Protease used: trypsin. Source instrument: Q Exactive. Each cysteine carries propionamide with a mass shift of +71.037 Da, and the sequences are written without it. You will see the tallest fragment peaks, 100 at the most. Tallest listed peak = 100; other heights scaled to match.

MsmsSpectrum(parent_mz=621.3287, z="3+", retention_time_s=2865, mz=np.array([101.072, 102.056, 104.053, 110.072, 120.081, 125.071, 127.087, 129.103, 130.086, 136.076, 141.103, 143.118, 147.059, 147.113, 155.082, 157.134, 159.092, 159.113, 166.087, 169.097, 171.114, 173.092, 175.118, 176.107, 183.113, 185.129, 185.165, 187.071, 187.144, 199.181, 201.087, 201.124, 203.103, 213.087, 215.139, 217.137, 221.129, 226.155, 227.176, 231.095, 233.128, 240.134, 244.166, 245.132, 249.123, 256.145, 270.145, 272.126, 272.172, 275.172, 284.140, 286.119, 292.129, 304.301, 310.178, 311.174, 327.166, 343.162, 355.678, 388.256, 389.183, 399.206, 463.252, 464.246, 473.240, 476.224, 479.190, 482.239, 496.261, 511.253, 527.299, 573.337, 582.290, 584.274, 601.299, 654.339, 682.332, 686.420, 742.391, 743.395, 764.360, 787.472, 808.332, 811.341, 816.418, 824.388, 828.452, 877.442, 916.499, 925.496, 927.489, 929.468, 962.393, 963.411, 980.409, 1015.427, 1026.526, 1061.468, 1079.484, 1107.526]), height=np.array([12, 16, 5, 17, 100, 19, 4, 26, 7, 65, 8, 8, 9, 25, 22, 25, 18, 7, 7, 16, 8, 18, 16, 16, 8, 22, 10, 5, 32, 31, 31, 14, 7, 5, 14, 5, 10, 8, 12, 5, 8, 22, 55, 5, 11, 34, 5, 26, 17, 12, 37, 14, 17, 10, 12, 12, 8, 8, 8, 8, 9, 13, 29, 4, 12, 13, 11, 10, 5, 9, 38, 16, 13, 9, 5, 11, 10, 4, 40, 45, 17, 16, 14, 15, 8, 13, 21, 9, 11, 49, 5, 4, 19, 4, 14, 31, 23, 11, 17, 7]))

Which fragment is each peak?
147.113 y1 | 244.166 y2 | 527.299 y4 | 828.452 y7 | 925.496 y8 | 463.252 y8²⁺ | 201.087 b2 | 272.126 b3 | 343.162 b4 | 511.253 b6 | 582.290 b7 | 824.388 b11 | 129.103 y1-H2O | 130.086 y1-NH3 | 226.155 y2-H2O | 173.092 a2 | 240.134 int AAP | 311.174 int AAPA | 399.206 int LPGM | 496.261 int PGMLP | 102.056 E immonium | 104.053 M immonium | 159.092 W immonium

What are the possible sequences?
AEAAPAAAGGGLPGMLPWPK [near certain]

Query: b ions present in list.
b2, b3, b4, b6, b7 and b11.

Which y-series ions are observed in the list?
y1, y2, y4, y7 and y8.

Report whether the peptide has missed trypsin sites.
None.